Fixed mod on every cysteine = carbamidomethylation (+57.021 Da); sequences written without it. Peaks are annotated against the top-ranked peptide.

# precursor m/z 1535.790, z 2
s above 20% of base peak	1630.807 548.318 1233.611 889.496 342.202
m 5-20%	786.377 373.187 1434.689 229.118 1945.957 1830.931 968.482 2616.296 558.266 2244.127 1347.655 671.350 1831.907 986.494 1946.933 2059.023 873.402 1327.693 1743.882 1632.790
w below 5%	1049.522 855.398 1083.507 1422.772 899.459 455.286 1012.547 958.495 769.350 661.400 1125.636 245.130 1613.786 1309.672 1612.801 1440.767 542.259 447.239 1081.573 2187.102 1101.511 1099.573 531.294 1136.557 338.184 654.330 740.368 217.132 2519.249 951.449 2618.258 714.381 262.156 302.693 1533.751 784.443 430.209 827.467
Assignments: 217.13 = int. PF-CO; 229.12 = b2+; 245.13 = int. PF; 338.18 = y2+; 342.20 = b3+; 373.19 = int. PFQ; 430.21 = int. PFQG; 455.29 = b4+; 531.29 = y4-NH3+; 548.32 = y4+; 558.27 = int. PFQGQ; 661.40 = y5+; 671.35 = int. PFQGQL; 827.47 = b7+; 889.50 = y7+; 1012.55 = b9+; 1049.52 = y8+; 1125.64 = b10+; 1136.56 = y9+; 1233.61 = y10+; 1309.67 = b12-H2O+; 1327.69 = b12+; 1347.66 = y11+; 1422.77 = b13-H2O+; 1434.69 = y12+; 1440.77 = b13+; 1533.75 = y13+; 1612.80 = y14-H2O+; 1613.79 = y14-NH3+; 1630.81 = y14+; 1743.88 = y15+; 1830.93 = y16+; 1945.96 = y17+; 2059.02 = y18+; 2187.10 = y19+; 2244.13 = y20+; 2519.25 = y22+; 2616.30 = y23+
ID: DILLPFQGQLDSIPVSNPSCPMIPLYR [near certain, 99%]
PTMs: only the fixed ones
Elemental formula: C139H220N34O40S2
Calculated monoisotopic mass: 3069.5668 Da
Bond coverage: 21 of 26
Protein's organism: Homo sapiens
Observed mass: 3069.565 Da
Order not shown by the fragments: D1-I2, F6-Q7, P21-M22, P24-L25, Y26-R27

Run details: The sample material stems from Homo sapiens. Recorded for this sample: strain: OVISE; material: cultured cells; genotype: ARID1A mutant with tet-inducible wild-type ARID1A; treatment: vehicle (DMSO); time: 96 h; medium: RPMI 1640 with 10% fetal calf serum. Proteins were cut into peptides with trypsin. Fragmentation = HCD.